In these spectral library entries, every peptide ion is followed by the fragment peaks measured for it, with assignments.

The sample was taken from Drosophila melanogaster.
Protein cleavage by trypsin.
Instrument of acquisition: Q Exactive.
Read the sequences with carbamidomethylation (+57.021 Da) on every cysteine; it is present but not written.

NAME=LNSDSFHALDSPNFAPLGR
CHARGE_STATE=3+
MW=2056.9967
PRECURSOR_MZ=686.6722
m/z	intensidad	asignación
110.0715	10	imm(H)
120.0807	44	imm(F)
131.1176	10
147.1126	10
173.1284	20
175.1186	12	y1
183.1126	24
191.1175	13
201.1227	23
211.1068	11	b2-NH3
228.1339	15	b2
257.1974	9
274.1223	12
294.1797	12
302.1488	15
320.1598	13
391.1958	37
401.2177	11
409.2053	10
423.1973	13
442.2757	100	y4
490.2660	13
513.3138	39	y5
660.3827	30	y6
674.3251	10
674.4219	10
675.3265	21
774.4236	15	y7
775.4692	22
846.5063	75
854.4072	26
871.4700	27	y8
915.9354	11	y17 2+
945.5754	24
951.4446	10
953.4757	20
958.5023	10	y9
1046.6202	21
1073.5244	9	y10
1098.5322	16
Match probability: 99%

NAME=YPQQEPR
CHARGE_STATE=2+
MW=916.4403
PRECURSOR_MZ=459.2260
m/z	intensidad	asignación
101.0164	5
101.0713	10	imm(Q)
110.0717	3
115.0869	4
129.1024	15
130.0861	4
136.0758	19	imm(Y)
143.0817	3
143.1179	4
146.0381	6
147.1127	3
171.0765	3
175.1192	13	y1
185.0919	2
187.1443	79
215.1390	16
226.1185	7
229.0758	6
255.1435	3	y2-NH3
257.0697	8
272.1717	17	y2
313.1864	3
369.1833	3	y6-NH3 2+
369.6845	3
377.6959	11	y6 2+
378.1970	23
445.2504	15
516.2903	13
529.2708	9	y4
558.3353	3
572.2998	3
617.3398	15
657.3274	12	y5
659.3824	12
668.3400	8
674.3547	3
704.3688	100
754.3815	7	y6
898.4189	15
931.5724	2
Match probability: 99%

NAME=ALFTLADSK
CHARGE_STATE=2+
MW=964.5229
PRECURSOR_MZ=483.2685
m/z	intensidad	asignación
110.0717	7
120.0809	79	imm(F)
129.1023	19	y1-H2O
130.0861	7	y1-NH3
136.0761	5
147.1125	9	y1
157.1337	100	a2
159.0912	4
171.1129	8
175.1188	8
176.1068	7
185.1285	29	b2
187.1441	7
201.1228	4
203.1024	4
216.1342	4	y2-H2O
221.1279	14	int FT-CO
228.1335	3
231.1127	7	int FT-H2O
234.1447	44	y2
244.1668	3
249.1231	10	int FT
344.1971	8
349.1710	11	y3
382.7024	3
420.2076	26	y4
429.2688	7
439.2444	3
533.2913	23	y5
536.2070	3
548.2701	3
634.3398	44	y6
645.3276	3
702.3829	4
763.3951	11	y7-H2O
781.4072	34	y7
782.4137	64
817.4170	3
900.6447	3
907.4039	3
Match probability: 99%

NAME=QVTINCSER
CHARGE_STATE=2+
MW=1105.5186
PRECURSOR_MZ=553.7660
m/z	intensidad	asignación
102.0552	7	imm(E)
110.0717	8
129.1023	22
133.0424	6	imm(C(cam))
173.1280	7	int VT-CO
175.1196	30	y1
182.1289	39
183.1119	32	int VT-H2O
187.1439	24	int TI-CO
199.1072	26
200.1399	31	a2
201.1238	7	int VT
210.1238	19	b2-H2O
215.1394	14	int TI
227.1020	7
228.1346	15	b2
272.1721	24
311.1721	6	b3-H2O
382.7032	16
454.2074	6
467.2440	6
492.7167	6
536.2539	11
544.7622	12	precursor-H2O 2+
545.2599	94	precursor-NH3 2+
550.2314	8
551.2245	24	y4
665.2679	87	y5
708.3806	7
746.3523	8
760.3574	7
764.4017	16
778.3423	13
779.3594	10
821.4282	10
878.3892	39
879.4062	100	y7
1007.4155	9
1087.5178	9
1107.6177	21
Match probability: 99%

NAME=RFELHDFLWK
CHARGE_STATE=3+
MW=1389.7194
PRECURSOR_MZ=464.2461
m/z	intensidad	asignación
110.0664	11
120.0812	9	imm(F)
129.1022	14	y1-H2O
130.0652	6
130.0862	13	y1-NH3
132.0812	4
141.1024	6
147.1125	13	y1
159.0916	35	imm(W)
170.0588	2
187.0859	3
244.0938	2
253.0934	3	int HD
263.1023	4	int DF
272.1751	5	int LW-CO
288.1713	2
300.1707	3	int LW
328.1858	6
333.1914	10	y2
359.0276	5
361.0260	20
363.7064	2
400.7025	3
405.2238	6	a3
423.2168	7	y6 2+
431.0862	10
433.2190	25	b3
450.2286	2
518.3071	9	a4
530.2758	2
546.3014	24	b4
564.7410	3
593.3386	2	y4
683.3580	8	b5
708.3684	7	y5
798.3821	100	b6
917.4637	17	a7
945.4595	35	b7
1030.5356	2	a8
1058.5352	3	b8
Match probability: 99%